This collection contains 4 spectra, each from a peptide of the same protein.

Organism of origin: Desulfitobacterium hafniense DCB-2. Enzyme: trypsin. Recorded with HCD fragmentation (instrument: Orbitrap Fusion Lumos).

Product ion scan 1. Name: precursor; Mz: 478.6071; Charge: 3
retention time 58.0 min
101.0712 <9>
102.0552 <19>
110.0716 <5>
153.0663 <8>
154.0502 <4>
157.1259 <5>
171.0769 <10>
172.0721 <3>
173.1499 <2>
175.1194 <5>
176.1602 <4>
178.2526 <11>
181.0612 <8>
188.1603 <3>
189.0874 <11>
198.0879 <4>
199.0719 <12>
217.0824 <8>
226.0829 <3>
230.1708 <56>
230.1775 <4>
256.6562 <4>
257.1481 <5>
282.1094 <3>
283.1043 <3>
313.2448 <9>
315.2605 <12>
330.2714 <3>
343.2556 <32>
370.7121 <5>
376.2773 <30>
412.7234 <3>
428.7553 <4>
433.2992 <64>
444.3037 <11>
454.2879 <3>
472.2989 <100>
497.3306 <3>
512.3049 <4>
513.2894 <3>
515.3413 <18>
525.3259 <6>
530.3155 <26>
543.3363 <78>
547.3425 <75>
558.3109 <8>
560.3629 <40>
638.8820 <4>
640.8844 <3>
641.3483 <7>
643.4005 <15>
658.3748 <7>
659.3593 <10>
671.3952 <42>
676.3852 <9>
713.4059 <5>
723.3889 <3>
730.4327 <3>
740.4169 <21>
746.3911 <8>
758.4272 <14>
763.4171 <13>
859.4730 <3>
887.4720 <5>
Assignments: 376.28 (y_1+); 433.30 (y_2+); 547.34 (y_3+); 676.39 (y_4+); 763.42 (y_5+); 343.26 (b_1+); 472.30 (b_2+); 543.34 (b_3+); 671.40 (b_4+); 758.43 (b_5+); 887.47 (b_6+); 530.32 (y_3-NH3+); 658.37 (y_4-H2O+); 659.36 (y_4-NH3+); 746.39 (y_5-NH3+); 454.29 (b_2-H2O+); 525.33 (b_3-H2O+); 740.42 (b_5-H2O+); 315.26 (a_1+); 444.30 (a_2+); 515.34 (a_3+); 643.40 (a_4+); 730.43 (a_5+); 859.47 (a_6+); 172.07 (int. NG); 189.09 (int. SE-CO); 199.07 (int. SE-H2O); 217.08 (int. SE); 101.07 (imm. Q); 102.06 (imm. E); 230.17 (intact tag)
Interpretation: [+229.1629]-IEAQSENGK[+229.1629]
Posterior probability: 99%

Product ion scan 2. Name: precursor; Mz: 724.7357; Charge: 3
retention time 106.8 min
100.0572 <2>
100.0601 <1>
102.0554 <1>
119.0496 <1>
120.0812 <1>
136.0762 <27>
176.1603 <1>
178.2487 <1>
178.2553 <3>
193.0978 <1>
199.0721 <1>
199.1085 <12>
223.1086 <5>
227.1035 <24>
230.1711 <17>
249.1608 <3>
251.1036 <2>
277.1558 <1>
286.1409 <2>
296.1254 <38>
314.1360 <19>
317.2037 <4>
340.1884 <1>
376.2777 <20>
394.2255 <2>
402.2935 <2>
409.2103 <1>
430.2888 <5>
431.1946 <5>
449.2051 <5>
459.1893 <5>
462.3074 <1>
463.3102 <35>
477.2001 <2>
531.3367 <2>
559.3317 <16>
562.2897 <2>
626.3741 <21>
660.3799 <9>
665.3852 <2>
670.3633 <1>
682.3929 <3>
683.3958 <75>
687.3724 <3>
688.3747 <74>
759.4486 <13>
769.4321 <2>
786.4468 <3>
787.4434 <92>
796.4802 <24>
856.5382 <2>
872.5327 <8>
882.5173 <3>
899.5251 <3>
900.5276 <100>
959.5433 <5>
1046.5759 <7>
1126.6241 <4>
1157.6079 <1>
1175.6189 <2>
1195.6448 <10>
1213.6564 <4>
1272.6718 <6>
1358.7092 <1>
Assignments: 376.28 (y_1+); 463.31 (y_2+); 626.37 (y_3+); 683.40 (y_4+); 796.48 (y_5+); 959.54 (y_6+); 1046.58 (y_7+); 1175.62 (y_8+); 1272.67 (y_9+); 317.20 (b_1+); 430.29 (b_2+); 559.33 (b_3+); 688.37 (b_4+); 787.44 (b_5+); 900.53 (b_6+); 1126.62 (b_8+); 1213.66 (b_9+); 665.39 (y_4-H2O+); 1157.61 (y_8-H2O+); 670.36 (b_4-H2O+); 769.43 (b_5-H2O+); 882.52 (b_6-H2O+); 1195.64 (b_9-H2O+); 1358.71 (b_10-H2O+); 402.29 (a_2+); 531.34 (a_3+); 660.38 (a_4+); 759.45 (a_5+); 872.53 (a_6+); 199.11 (int. PE-CO); 223.11 (int. SY-CO); 227.10 (int. PE); 249.16 (int. YL-CO); 251.10 (int. SY); 277.16 (int. YL); 296.13 (int. PES-H2O); 314.14 (int. PES); 340.19 (int. LPE); 477.20 (int. PESY); 102.06 (imm. E); 136.08 (imm. Y); 230.17 (intact tag)
Interpretation: [+229.1629]-SLEEVLPESYLGYSK[+229.1629]
Posterior probability: 99%

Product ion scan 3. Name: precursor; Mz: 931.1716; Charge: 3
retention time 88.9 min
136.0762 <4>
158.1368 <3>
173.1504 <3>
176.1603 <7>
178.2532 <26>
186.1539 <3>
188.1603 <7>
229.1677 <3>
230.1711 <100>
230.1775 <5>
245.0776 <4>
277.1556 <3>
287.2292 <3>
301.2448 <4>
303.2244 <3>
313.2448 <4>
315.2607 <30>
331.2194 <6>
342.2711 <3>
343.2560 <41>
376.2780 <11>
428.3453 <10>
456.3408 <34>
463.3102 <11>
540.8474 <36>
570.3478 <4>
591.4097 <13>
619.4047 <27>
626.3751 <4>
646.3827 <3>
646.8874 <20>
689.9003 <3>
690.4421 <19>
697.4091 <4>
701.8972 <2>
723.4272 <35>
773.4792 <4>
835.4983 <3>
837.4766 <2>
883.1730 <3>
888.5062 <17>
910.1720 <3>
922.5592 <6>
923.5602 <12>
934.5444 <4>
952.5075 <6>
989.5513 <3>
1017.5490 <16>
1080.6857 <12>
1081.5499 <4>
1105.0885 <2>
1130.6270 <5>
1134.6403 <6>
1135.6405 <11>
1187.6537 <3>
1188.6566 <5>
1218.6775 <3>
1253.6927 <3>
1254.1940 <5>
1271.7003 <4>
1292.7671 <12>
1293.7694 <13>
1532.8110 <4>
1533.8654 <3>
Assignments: 376.28 (y_1+); 463.31 (y_2+); 626.38 (y_3+); 723.43 (y_4+); 1080.69 (y_5+); 540.85 (y_5++); 1292.77 (y_7+); 646.89 (y_7++); 697.41 (y_8++); 343.26 (b_1+); 456.34 (b_2+); 619.40 (b_3+); 690.44 (b_4+); 837.48 (b_5+); 952.51 (b_6+); 1081.55 (b_7+); 1533.87 (y_10-CH4SO+); 773.48 (b_5-CH4SO+); 888.51 (b_6-CH4SO+); 1017.55 (b_7-CH4SO+); 1187.65 (b_9-CH4SO+); 315.26 (a_1+); 428.35 (a_2+); 591.41 (a_3+); 245.08 (int. DE); 277.16 (int. IY); 570.35 (int. PDK[+229.1629]); 136.08 (imm. Y); 230.17 (intact tag); 1293.77 (y_7+ isotope)
Interpretation: [+229.1629]-IIYAM[+15.9949]DELGM[+15.9949]TPDK[+229.1629]PYSK[+229.1629]
Posterior probability: 99%

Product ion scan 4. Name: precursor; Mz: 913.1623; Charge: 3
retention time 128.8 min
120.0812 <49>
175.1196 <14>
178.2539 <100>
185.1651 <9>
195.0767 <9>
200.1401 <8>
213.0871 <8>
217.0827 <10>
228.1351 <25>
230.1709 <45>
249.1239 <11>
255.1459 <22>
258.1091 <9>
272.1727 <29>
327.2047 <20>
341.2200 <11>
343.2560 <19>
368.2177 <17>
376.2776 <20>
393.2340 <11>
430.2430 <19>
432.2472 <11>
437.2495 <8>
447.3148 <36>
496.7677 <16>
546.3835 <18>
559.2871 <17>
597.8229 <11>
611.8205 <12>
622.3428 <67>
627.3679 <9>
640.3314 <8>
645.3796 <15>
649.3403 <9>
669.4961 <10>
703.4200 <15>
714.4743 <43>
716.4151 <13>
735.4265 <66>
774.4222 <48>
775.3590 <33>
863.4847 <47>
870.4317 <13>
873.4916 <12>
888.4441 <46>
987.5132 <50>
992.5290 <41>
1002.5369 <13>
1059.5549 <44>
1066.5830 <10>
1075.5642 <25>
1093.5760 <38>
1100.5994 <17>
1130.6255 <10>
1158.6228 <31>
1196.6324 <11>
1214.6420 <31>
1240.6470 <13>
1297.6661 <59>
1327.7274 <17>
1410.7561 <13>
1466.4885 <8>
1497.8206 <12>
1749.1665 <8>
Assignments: 175.12 (y_1+); 272.17 (y_2+); 430.24 (y_4+); 559.29 (y_5+); 775.36 (y_7+); 888.44 (y_8+); 987.51 (y_9+); 1100.60 (y_10+); 1214.64 (y_11+); 1327.73 (y_12+); 1497.82 (y_14+); 393.23 (b_1+); 622.34 (b_3+); 735.43 (b_4+); 863.48 (b_5+); 992.53 (b_6+); 1093.58 (b_7+); 1240.65 (b_8+); 1297.67 (b_9+); 1410.76 (b_10+); 255.15 (y_2-NH3+); 870.43 (y_8-H2O+); 1196.63 (y_11-H2O+); 1075.56 (b_7-H2O+); 200.14 (int. IN-CO); 217.08 (int. SE); 228.14 (int. IN); 249.12 (int. TF); 258.11 (int. QE); 327.20 (int. NLV); 341.22 (int. IIN); 120.08 (imm. F); 230.17 (intact tag)
Interpretation: [+229.1629]-YTQLQETFGIINLVISEEGTPR
Posterior probability: 99%

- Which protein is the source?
  DNA topoisomerase (ATP-hydrolyzing) (Dhaf_2677, B8FW91).

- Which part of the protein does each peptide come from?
  SLEEVLPESYLGYSK (12-26), IIYAMDELGMTPDKPYSK (48-65), IEAQSENGK (276-284), YTQLQETFGIINLVISEEGTPR (322-343).

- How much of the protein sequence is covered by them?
  64/808 residues (8%).